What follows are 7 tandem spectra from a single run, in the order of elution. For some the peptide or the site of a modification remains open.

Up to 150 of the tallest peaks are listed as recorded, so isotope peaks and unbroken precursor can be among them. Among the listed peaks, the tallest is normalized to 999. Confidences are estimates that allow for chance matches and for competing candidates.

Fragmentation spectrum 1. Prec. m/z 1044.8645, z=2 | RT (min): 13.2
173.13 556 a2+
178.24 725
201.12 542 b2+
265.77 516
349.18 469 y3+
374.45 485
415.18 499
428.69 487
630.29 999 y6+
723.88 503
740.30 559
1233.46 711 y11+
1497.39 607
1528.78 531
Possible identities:
- SLDDS[Phospho]EEEDDEDSGHSSR | weak
- S[Phospho]LDDSEEEDDEDSGHSSR | very weak

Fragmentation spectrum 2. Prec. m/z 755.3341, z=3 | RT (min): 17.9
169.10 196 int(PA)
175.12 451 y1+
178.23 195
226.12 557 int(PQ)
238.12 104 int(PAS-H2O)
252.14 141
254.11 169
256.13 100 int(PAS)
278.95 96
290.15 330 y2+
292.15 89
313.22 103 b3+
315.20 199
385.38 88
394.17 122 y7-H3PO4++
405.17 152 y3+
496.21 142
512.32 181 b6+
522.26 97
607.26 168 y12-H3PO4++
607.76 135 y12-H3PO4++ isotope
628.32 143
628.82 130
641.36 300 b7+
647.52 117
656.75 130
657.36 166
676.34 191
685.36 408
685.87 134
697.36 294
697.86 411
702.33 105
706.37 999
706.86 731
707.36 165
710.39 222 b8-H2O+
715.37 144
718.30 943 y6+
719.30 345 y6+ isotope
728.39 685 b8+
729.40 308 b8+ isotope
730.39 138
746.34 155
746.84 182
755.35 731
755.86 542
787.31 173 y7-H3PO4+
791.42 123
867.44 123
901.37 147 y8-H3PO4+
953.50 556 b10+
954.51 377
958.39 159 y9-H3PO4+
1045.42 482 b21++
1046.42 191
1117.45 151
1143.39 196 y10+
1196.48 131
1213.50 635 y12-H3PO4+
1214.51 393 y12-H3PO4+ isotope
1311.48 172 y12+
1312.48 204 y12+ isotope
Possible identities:
- KLAAGAESPQPASGNS[Phospho]PSEDDR | very strong
Modifications: phosphorylation on S16 | Mass error: +2.2 ppm | Explained intensity: 51% | Backbone bonds with an ion: 10 of 21

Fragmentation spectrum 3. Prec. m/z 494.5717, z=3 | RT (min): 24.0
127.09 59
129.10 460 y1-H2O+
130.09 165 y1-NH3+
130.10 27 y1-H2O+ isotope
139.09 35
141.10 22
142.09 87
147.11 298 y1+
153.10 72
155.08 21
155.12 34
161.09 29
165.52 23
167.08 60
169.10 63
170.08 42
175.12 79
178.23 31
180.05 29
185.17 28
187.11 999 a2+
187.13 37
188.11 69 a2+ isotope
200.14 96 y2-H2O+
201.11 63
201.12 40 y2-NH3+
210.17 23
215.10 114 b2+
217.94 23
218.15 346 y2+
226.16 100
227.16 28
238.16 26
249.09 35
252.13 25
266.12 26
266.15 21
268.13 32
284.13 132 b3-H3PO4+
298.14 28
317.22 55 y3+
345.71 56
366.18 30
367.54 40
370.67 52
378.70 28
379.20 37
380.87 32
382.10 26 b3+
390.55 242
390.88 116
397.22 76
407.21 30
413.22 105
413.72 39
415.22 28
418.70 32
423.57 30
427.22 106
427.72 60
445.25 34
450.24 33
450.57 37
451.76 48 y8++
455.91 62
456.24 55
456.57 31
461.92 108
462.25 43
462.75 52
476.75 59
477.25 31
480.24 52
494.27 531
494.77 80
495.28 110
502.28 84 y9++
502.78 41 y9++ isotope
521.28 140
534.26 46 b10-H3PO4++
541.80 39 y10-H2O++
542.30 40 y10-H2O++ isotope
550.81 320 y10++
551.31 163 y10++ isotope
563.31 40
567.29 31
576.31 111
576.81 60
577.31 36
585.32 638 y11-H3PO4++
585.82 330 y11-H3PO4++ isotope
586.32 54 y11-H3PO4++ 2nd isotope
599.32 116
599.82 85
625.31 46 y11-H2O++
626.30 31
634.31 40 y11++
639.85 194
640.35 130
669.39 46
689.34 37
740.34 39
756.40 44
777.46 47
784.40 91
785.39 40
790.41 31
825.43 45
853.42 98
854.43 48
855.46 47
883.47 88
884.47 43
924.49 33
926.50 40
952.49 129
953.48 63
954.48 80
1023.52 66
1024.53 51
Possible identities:
- DVS[Phospho]PTSRDNLVAK | very strong
Modifications: phosphorylation on S3 | Mass error: +0.7 ppm | Explained intensity: 45% | Backbone bonds with an ion: 7 of 12

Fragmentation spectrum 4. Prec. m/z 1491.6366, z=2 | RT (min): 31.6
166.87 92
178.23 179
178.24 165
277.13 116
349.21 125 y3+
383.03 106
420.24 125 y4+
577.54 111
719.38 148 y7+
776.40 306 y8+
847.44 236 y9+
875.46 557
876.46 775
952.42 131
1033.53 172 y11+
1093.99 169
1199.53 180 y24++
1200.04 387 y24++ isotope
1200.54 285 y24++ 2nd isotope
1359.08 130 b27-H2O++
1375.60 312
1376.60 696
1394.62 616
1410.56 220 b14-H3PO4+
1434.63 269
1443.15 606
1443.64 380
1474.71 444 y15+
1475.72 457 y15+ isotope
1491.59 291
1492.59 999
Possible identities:
- TTSQS[Phospho]PDAQASC[Carbamidomethyl]GHPQTDSVAGPAMATTK | very weak
- T[Phospho]TSQSPDAQASC[Carbamidomethyl]GHPQTDSVAGPAMATTK | very weak
- TTS[Phospho]QSPDAQASC[Carbamidomethyl]GHPQTDSVAGPAMATTK | very weak
- TT[Phospho]SQSPDAQASC[Carbamidomethyl]GHPQTDSVAGPAMATTK | very weak

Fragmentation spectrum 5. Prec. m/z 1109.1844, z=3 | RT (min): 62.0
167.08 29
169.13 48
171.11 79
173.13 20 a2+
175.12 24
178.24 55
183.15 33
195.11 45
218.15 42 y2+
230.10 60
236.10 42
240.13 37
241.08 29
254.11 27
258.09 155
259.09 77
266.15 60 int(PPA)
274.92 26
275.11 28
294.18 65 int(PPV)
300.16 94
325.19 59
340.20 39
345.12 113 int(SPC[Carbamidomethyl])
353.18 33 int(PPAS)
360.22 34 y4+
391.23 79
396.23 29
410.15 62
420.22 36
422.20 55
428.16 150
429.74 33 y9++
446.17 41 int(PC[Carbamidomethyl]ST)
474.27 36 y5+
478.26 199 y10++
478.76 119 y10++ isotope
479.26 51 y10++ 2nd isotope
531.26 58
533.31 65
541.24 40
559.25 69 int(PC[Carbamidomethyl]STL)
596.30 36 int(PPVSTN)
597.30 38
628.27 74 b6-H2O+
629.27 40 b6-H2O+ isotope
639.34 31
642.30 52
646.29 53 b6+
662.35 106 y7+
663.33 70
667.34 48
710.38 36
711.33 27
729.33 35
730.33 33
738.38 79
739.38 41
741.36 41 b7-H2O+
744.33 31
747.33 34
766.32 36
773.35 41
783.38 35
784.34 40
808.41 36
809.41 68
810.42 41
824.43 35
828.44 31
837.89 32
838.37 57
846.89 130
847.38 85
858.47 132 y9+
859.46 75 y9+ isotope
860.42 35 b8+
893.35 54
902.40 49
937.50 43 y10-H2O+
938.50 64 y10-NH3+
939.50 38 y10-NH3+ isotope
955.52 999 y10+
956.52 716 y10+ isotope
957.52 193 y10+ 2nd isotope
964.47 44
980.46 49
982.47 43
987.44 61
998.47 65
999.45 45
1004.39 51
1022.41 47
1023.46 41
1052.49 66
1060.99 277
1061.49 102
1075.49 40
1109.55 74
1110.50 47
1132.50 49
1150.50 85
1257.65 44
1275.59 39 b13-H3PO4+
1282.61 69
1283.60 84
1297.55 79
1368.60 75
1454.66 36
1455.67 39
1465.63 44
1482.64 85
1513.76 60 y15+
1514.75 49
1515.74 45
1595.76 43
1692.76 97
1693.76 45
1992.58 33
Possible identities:
- ISPC[Carbamidomethyl]STLTSSTAS[Phospho]PPASSPC[Carbamidomethyl]STLPPVSTNAAAK | very weak
- ISPC[Carbamidomethyl]STLTSSTASPPASS[Phospho]PC[Carbamidomethyl]STLPPVSTNAAAK | very weak
- ISPC[Carbamidomethyl]STLTSS[Phospho]TASPPASSPC[Carbamidomethyl]STLPPVSTNAAAK | very weak
- ISPC[Carbamidomethyl]STLTS[Phospho]STASPPASSPC[Carbamidomethyl]STLPPVSTNAAAK | very weak

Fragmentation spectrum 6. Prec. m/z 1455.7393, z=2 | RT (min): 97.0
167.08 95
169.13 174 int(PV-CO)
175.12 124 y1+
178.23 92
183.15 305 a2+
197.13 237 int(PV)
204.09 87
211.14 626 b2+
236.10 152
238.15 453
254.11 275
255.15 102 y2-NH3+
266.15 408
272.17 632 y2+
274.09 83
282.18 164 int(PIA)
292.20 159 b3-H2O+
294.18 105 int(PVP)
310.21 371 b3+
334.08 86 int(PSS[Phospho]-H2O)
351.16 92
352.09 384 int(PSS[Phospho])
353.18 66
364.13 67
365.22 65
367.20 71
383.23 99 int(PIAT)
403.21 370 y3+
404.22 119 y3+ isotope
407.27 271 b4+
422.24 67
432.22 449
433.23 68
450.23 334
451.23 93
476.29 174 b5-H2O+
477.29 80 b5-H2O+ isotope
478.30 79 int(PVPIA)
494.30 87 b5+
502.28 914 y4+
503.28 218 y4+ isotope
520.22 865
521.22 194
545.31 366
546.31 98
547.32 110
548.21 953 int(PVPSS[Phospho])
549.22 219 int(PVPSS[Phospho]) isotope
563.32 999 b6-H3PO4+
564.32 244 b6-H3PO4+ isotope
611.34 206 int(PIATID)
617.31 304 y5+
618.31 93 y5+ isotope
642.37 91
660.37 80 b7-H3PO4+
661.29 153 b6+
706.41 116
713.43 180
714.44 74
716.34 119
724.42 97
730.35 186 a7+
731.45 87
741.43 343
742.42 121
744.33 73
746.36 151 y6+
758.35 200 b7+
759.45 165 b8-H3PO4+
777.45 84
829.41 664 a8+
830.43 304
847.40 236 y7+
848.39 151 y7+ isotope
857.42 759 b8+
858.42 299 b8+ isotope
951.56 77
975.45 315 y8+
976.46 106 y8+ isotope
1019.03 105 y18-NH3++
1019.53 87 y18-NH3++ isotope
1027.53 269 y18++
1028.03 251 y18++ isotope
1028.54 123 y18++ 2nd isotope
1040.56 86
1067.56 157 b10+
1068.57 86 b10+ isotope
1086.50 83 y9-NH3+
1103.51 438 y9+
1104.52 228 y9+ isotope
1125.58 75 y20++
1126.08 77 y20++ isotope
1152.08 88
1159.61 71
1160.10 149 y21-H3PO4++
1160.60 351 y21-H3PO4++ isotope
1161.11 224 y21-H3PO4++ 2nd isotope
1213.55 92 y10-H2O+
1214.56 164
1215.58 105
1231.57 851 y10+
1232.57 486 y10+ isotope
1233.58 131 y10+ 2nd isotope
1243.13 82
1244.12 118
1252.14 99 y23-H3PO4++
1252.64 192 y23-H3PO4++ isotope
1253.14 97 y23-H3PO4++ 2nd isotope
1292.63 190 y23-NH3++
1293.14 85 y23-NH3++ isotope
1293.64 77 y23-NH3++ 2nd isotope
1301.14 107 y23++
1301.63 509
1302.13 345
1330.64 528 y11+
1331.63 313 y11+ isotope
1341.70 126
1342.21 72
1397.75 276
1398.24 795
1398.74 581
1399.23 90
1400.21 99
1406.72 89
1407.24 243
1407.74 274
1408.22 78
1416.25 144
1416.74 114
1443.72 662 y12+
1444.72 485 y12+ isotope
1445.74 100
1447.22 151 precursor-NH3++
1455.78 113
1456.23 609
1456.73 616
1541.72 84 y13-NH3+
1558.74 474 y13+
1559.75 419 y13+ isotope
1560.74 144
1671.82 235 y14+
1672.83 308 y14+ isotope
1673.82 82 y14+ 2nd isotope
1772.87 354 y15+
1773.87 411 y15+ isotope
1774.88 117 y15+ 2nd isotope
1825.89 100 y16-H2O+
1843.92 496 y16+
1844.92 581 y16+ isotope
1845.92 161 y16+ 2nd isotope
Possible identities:
- IPVPSS[Phospho]PVPIATIDLVQQQTEDVMPR | very strong
Modifications: phosphorylation on S6 | Mass error: +1.1 ppm | Explained intensity: 65% | Backbone bonds with an ion: 23 of 25

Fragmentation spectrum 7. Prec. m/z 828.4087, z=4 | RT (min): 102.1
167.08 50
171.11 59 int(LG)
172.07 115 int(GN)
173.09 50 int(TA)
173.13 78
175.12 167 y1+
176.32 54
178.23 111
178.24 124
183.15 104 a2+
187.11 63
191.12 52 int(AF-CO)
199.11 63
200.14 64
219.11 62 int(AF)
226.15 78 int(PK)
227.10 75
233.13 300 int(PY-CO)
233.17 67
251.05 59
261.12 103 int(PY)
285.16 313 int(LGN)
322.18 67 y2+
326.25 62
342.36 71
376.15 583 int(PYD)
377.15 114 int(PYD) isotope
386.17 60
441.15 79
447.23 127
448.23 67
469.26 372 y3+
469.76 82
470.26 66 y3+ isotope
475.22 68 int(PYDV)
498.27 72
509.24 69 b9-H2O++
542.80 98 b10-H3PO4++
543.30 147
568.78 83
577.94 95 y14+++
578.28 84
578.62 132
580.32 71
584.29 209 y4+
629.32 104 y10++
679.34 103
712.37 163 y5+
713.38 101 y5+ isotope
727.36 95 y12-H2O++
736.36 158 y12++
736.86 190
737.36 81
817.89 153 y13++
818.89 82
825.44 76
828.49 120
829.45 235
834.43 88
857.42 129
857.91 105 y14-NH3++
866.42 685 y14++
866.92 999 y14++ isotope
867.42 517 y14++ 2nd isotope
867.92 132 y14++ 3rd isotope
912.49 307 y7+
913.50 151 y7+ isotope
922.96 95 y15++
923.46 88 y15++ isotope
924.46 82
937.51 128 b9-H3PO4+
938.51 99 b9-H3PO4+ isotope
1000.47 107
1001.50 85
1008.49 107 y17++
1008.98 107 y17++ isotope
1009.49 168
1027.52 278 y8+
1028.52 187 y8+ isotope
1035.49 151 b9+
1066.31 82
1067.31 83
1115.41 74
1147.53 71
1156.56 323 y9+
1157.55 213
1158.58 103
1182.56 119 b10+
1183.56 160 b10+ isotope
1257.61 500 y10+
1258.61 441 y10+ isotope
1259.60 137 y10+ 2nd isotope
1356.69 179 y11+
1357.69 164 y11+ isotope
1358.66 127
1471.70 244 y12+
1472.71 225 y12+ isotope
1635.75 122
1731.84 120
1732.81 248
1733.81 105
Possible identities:
- LPKS[Phospho]PPYTAFLGNLPYDVTEDSIKDFFR | strong
- LPKSPPYT[Phospho]AFLGNLPYDVTEDSIKDFFR | very weak
Modifications: phosphorylation on S4 | Mass error: +1.7 ppm | Explained intensity: 69% | Backbone bonds with an ion: 17 of 27

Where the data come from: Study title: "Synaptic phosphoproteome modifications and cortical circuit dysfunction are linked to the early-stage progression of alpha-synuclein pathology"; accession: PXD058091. In terms of species, the sample is from Mus musculus. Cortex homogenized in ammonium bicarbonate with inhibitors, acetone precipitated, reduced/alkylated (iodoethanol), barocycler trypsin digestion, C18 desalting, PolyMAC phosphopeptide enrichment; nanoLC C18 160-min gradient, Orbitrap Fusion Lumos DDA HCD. Sample conditions: strain: C57; material: sensorimotor cortex homogenate; treatment: alpha-synuclein preformed fibrils; time: 3 months post-injection; extract: phosphopeptide enrichment (PolyMAC). Proteins were proteolysed with trypsin. Run on Orbitrap Fusion Lumos, fragmented with HCD.